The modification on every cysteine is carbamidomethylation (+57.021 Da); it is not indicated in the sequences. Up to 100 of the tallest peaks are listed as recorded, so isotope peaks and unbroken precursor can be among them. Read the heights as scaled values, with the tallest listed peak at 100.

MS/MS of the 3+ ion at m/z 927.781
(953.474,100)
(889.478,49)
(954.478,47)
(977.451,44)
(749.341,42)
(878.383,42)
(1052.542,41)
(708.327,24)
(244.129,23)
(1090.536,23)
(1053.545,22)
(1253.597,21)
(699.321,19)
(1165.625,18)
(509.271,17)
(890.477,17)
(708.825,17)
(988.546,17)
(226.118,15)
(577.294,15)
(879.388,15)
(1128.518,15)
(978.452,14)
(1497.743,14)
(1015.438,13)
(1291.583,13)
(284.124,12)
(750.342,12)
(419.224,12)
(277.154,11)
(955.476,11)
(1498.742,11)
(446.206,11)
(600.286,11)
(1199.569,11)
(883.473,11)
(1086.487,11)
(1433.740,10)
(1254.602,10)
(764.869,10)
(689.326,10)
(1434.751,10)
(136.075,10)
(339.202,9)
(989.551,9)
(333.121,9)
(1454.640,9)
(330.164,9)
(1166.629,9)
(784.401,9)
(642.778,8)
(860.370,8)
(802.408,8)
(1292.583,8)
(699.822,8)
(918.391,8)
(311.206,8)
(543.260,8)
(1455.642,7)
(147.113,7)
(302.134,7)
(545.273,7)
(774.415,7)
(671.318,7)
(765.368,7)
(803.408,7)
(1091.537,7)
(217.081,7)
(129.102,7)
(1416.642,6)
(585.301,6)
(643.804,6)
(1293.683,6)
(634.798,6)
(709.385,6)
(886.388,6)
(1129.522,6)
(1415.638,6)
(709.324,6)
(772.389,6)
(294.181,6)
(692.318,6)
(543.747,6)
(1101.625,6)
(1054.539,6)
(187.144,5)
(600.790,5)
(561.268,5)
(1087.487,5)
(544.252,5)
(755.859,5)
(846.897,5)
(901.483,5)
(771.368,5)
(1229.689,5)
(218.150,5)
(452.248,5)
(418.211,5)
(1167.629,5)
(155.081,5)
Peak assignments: y_1 at 147.11; y_2 at 218.15; y_5 at 419.22; y_7 at 577.29; y_8 at 692.32; y_9 at 749.34; y_10 at 878.38; y_11 at 977.45; y_12 at 1090.54; y_13 at 1253.60; b_8 at 918.39; b_10 at 1086.49; b_10++ at 543.75; b_11 at 1199.57; b_11++ at 600.29; b_12++ at 643.80; b_13 at 1415.64; b_13++ at 708.33; b_14++ at 764.87; y_1-H2O at 129.10; y_10-H2O at 860.37; b_12-H2O++ at 634.80; b_13-H2O++ at 699.32; b_14-H2O++ at 755.86; int. DPA at 284.12; int. LSE at 330.16; immonium Y at 136.08; b_10++ isotope at 544.25; b_11++ isotope at 600.79; b_13-H2O++ isotope at 699.82; b_13++ isotope at 708.83; b_13++ 2nd isotope at 709.32; y_9 isotope at 750.34; b_14++ isotope at 765.37; y_10 isotope at 879.39; y_11 isotope at 978.45; b_10 isotope at 1087.49; y_12 isotope at 1091.54; y_13 isotope at 1254.60; b_13 isotope at 1416.64
Suggested sequence: LADCQSKDPALSEIYLVEGDSAGGSAK (prob. 99%)
Molecular formula: C117H189N31O45S; Calculated mass: 2780.3175 Da; Explained intensity: 40%; Observed mass: 2780.321 Da; Order not shown by the fragments: L1-D8, P9-A10, S21-A22, G23-S25

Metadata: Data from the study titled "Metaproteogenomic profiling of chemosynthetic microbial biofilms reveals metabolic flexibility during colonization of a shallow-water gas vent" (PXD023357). Experimental condition: organism: microbial mat metagenome (Epsilon- and Gammaproteobacteria); material: filamentous microbial biofilm; setting: shallow-water marine gas vent, about 3 m depth; extract: total protein, Laemmli buffer and urea, in-gel trypsin digest; method: label-free nanoLC-MS/MS, C18, Q Exactive HF, data-dependent acquisition. The sample was digested using trypsin.